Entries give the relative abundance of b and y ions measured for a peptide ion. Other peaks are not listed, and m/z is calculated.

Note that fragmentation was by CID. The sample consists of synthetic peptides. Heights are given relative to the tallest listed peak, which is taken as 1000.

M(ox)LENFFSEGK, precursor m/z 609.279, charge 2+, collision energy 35
204.1343(106)(y2) 261.1267(250)(b2)
333.1768(74)(y3) 390.1693(275)(b3)
420.2089(382)(y4) 479.2193(13)(y8++)
504.2122(103)(b4) 567.2773(447)(y5)
651.2807(202)(b5) 714.3457(246)(y6)
798.3491(151)(b6) 828.3887(670)(y7)
885.3811(30)(b7) 957.4312(1000)(y8)
1014.4237(90)(b8) 1070.5153(83)(y9)
1071.4452(50)(b9)

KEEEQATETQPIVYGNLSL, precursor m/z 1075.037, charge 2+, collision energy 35
332.2180(2)(y3) 387.1874(18)(b3)
446.2609(9)(y4) 503.2824(43)(y5)
516.2300(25)(b4) 636.2911(4)(b11++)
644.2886(59)(b5) 666.3457(279)(y6)
692.8332(5)(b12++) 715.3257(87)(b6)
742.3674(27)(b13++) 765.4141(153)(y7)
816.3734(142)(b7) 823.8990(114)(b14++)
852.4098(44)(b15++) 878.4982(30)(y8)
909.4312(111)(b16++) 945.4160(198)(b8)
965.9733(207)(b17++) 975.5510(1000)(y9)
1009.4893(148)(b18++) 1046.4636(212)(b9)
1103.6095(79)(y10) 1174.5222(960)(b10)
1204.6572(126)(y11) 1271.5750(20)(b11)
1333.6998(67)(y12) 1384.6591(242)(b12)
1434.7474(60)(y13) 1483.7275(411)(b13)
1505.7845(36)(y14) 1633.8431(13)(y15)
1646.7908(166)(b14) 1703.8123(32)(b15)
1817.8552(9)(b16) 1891.9283(1)(y17)
1930.9392(1)(b17)

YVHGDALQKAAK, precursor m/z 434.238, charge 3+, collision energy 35
145.0972(1)(y3++) 147.1128(38)(y1)
209.1446(7)(y4++) 218.1499(16)(y2)
229.1133(10)(b4++) 263.1390(89)(b2)
273.1739(15)(y5++) 286.6268(12)(b5++)
289.1870(45)(y3) 322.1454(13)(b6++)
329.7159(31)(y6++) 365.2345(318)(y7++)
378.6874(25)(b7++) 400.1979(128)(b3)
417.2820(119)(y4) 422.7480(361)(y8++)
442.7167(28)(b8++) 451.2587(288)(y9++)
457.2194(10)(b4) 506.7642(27)(b9++)
519.7881(1000)(y10++) 542.2827(34)(b10++)
545.3406(122)(y5) 569.3224(100)(y11++)
572.2463(102)(b5) 577.8013(113)(b11++)
643.2834(62)(b6) 658.4246(22)(y6)
729.4617(29)(y7) 756.3675(27)(b7)
844.4887(16)(y8) 884.4261(16)(b8)
901.5101(17)(y9)

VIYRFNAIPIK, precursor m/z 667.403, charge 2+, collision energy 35
213.1598(3)(b2) 260.1969(22)(y2)
271.1891(3)(y5++) 328.2105(11)(y6++)
340.2000(5)(b5++) 357.2496(448)(y3)
376.2231(2)(b3) 397.2214(3)(b6++)
432.7400(15)(b7++) 470.3337(23)(y4)
489.2820(3)(b8++) 532.3242(14)(b4)
537.8083(23)(b9++) 541.3708(13)(y5)
561.3269(21)(y9++) 594.3504(5)(b10++)
617.8690(12)(y10++) 655.4138(3)(y6)
679.3926(2)(b5) 793.4355(19)(b6)
802.4822(14)(y7) 864.4727(100)(b7)
958.5833(3)(y8) 977.5567(1000)(b8)
1074.6095(5)(b9) 1121.6466(12)(y9)
1187.6935(105)(b10) 1234.7307(1)(y10)

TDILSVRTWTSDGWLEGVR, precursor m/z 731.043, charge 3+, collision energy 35
217.0819(16)(b2) 274.1874(9)(y2)
287.1714(4)(y5++) 330.1660(107)(b3)
331.2088(109)(y3) 380.2110(17)(y6++)
393.2294(5)(b7++) 408.7218(2)(y7++)
443.2500(68)(b4) 460.2514(205)(y4)
466.2352(10)(y8++) 509.7513(52)(y9++)
530.2820(44)(b5) 536.7929(47)(b9++)
560.2751(68)(y10++) 573.3355(322)(y5)
587.3168(69)(b10++) 629.3505(23)(b6)
630.8328(43)(b11++) 653.3148(72)(y11++)
688.3463(142)(b12++) 703.8386(54)(y12++)
716.8570(92)(b13++) 759.4148(97)(y6)
781.8892(198)(y13++) 785.4516(45)(b7)
809.8966(129)(b14++) 816.4363(154)(y7)
831.4233(208)(y14++) 866.4387(209)(b15++)
874.9394(800)(y15++) 886.4993(51)(b8)
931.4632(1000)(y8) 931.4814(1000)(y16++)
959.4707(60)(b17++) 1018.4952(155)(y9)
1045.5369(21)(y18++) 1072.5786(64)(b9)
1119.5430(115)(y10) 1173.6262(38)(b10)
1260.6583(6)(b11) 1305.6222(4)(y11)
1375.6852(8)(b12) 1406.6699(3)(y12)
1432.7067(15)(b13) 1618.7860(2)(b14)
1731.8701(1)(b15)

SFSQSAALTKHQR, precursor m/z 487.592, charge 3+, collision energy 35
152.0924(1)(y2++) 175.1190(5)(y1)
220.6219(4)(y3++) 235.1077(84)(b2)
303.1775(5)(y2) 322.1397(8)(b3)
335.1932(3)(y5++) 391.7352(5)(y6++)
427.2538(15)(y7++) 440.2365(13)(y3)
450.1983(5)(b4) 462.7723(22)(y8++)
506.2883(68)(y9++) 511.2693(1)(b10++)
537.2303(3)(b5) 568.3314(4)(y4)
570.3176(48)(y10++) 608.2675(4)(b6)
613.8336(1000)(y11++) 669.3791(2)(y5)
679.3046(3)(b7) 687.3679(13)(y12++)
782.4631(1)(y6) 792.3887(1)(b8)
853.5002(1)(y7) 893.4363(1)(b9)
1011.5694(1)(y9) 1021.5313(1)(b10)

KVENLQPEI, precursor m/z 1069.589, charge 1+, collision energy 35
357.2133(33)(b3) 358.1973(39)(y3)
471.2562(30)(b4) 486.2558(23)(y4)
584.3402(138)(b5) 599.3399(10)(y5)
712.3988(1000)(b6) 713.3828(59)(y6)
809.4516(46)(b7) 842.4254(14)(y7)
938.4942(255)(b8) 941.4938(12)(y8)

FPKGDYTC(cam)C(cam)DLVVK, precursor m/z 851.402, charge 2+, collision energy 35
245.1284(5)(b2) 246.1812(15)(y2)
345.2496(19)(y3) 373.2234(39)(b3)
405.1951(2)(b7++) 430.2449(12)(b4)
447.2146(5)(y7++) 458.3337(81)(y4)
485.2104(2)(b8++) 497.7384(4)(y8++)
545.2719(55)(b5) 565.2257(7)(b9++)
573.3607(18)(y5) 579.2701(8)(y9++)
622.7392(25)(b10++) 665.2943(34)(y11++)
679.2812(28)(b11++) 708.3351(48)(b6)
728.8154(28)(b12++) 729.3418(1000)(y12++)
733.3913(39)(y6) 777.8682(260)(y13++)
778.3496(260)(b13++) 809.3828(58)(b7)
893.4219(59)(y7) 969.4135(19)(b8)
994.4696(74)(y8) 1129.4441(10)(b9)
1157.5330(142)(y9) 1244.4711(105)(b10)
1272.5599(45)(y10) 1329.5813(230)(y11)
1357.5552(41)(b11) 1456.6235(132)(b12)
1457.6763(109)(y12) 1554.7291(4)(y13)
1555.6920(61)(b13)

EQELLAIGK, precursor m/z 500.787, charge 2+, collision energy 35
147.1128(8)(y1) 204.1343(396)(y2)
251.1734(1)(y5++) 258.1085(23)(b2)
317.2183(322)(y3) 372.2367(7)(y7++)
387.1510(13)(b3) 388.2554(1000)(y4)
436.2660(18)(y8++) 500.2351(1)(b4)
613.3192(15)(b5) 614.4236(123)(y6)
684.3563(12)(b6) 743.4662(178)(y7)
797.4404(38)(b7) 854.4618(2)(b8)
871.5247(3)(y8)

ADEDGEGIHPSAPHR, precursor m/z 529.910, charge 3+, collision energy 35
175.1190(47)(y1) 187.0713(180)(b2)
205.1190(9)(y3++) 284.1535(39)(y5++)
312.1779(16)(y2) 316.1139(76)(b3)
332.6799(110)(y6++) 401.2094(283)(y7++)
409.2306(70)(y3) 431.1409(135)(b4)
457.7514(164)(y8++) 486.2621(351)(y9++)
488.1623(111)(b5) 511.2147(243)(b10++)
567.2997(41)(y5) 579.2941(638)(y11++)
590.2493(43)(b12++) 617.2050(180)(b6)
636.8076(722)(y12++) 664.3525(78)(y6)
701.3289(1000)(y13++) 707.3051(31)(b14++)
758.8424(66)(y14++) 787.3104(85)(b8)
801.4114(42)(y7) 914.4955(43)(y8)
924.3694(14)(b9) 971.5170(7)(y9)
1021.4221(1)(b10) 1108.4541(2)(b11)